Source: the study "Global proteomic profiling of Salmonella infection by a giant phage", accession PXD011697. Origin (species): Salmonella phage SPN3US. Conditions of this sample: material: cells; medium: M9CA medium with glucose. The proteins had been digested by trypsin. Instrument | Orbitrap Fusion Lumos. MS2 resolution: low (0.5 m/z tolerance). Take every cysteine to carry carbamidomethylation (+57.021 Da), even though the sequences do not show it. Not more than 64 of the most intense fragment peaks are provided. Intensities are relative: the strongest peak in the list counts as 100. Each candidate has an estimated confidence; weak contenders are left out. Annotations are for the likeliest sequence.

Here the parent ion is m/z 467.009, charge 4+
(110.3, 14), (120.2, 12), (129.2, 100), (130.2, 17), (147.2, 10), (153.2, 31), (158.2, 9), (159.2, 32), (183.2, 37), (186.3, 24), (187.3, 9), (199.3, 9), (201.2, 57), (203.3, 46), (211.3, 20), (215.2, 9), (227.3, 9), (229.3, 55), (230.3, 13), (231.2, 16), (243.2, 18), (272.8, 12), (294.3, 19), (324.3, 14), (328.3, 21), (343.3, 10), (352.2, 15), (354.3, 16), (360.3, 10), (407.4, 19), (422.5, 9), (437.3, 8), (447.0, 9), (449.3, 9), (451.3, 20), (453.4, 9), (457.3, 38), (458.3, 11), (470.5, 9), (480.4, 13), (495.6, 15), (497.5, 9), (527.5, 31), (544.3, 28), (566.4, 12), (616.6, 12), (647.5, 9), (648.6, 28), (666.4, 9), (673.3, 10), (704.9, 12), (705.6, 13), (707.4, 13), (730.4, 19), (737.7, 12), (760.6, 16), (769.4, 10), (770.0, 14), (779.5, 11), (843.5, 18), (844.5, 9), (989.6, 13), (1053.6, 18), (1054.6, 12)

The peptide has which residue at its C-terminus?
It is lysine (K).

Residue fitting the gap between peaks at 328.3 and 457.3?
Gap of 129.0 observed, consistent with residue mass 129.0 for glutamate (E).

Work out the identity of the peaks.
129.2 y1-H2O | 201.2 a2 | 229.3 b2 | 457.3 b4 | 159.2 imm(W) | 527.5 y8 2+ | 544.3 y4 | 648.6 y11 2+ | 328.3 b3 | 407.4 y3 | 294.3 y2 | 730.4 y5 | 1053.6 y8 | 843.5 y6 | 110.3 imm(H) | 272.8 y4 2+ | 1054.6 y8 iso1 | 704.9 y12 2+ | 458.3 b4 iso1 | 769.4 y13 2+ | 147.2 y1 | 844.5 y6 iso1 | 666.4 b7-H2O | 422.5 y6 2+

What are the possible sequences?
* PMVEIGGKPILWHIM[Oxidation]K: very high